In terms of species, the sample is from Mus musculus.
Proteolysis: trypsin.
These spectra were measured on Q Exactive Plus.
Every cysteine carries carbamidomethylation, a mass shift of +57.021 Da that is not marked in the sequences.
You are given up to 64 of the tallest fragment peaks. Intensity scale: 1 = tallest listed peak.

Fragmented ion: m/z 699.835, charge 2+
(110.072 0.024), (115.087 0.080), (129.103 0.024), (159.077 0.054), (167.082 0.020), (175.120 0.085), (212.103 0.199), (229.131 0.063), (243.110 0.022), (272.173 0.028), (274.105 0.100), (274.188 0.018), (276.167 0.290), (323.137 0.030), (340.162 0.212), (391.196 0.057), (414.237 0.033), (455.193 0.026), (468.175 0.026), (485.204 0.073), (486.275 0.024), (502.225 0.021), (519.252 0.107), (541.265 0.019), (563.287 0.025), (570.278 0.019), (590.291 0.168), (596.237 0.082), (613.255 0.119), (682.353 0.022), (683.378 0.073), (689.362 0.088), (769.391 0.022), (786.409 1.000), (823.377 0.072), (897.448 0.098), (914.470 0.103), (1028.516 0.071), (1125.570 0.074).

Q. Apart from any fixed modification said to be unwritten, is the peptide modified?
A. Negative.

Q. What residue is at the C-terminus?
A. R, that is, arginine.

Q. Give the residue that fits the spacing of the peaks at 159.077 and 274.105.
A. Between the peaks lies a gap of 115.028, matching aspartate (D), for which the residue mass is 115.027.

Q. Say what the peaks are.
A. 175.120 -> y1 | 276.167 -> y2 | 391.196 -> y3 | 519.252 -> y4 | 590.291 -> y5 | 689.362 -> y6 | 786.409 -> y7 | 914.470 -> y8 | 1028.516 -> y9 | 1125.570 -> y10 | 563.287 -> y10++ | 159.077 -> b2 | 274.105 -> b3 | 485.204 -> b5 | 613.255 -> b6 | 502.225 -> y4-NH3 | 769.391 -> y7-NH3 | 897.448 -> y8-NH3 | 468.175 -> b5-NH3 | 596.237 -> b6-NH3 | 212.103 -> int PN | 243.110 -> int NQ | 340.162 -> int PNQ | 455.193 -> int DPNQ

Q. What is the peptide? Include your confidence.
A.
  TGDPNQPVAQDTR, almost certain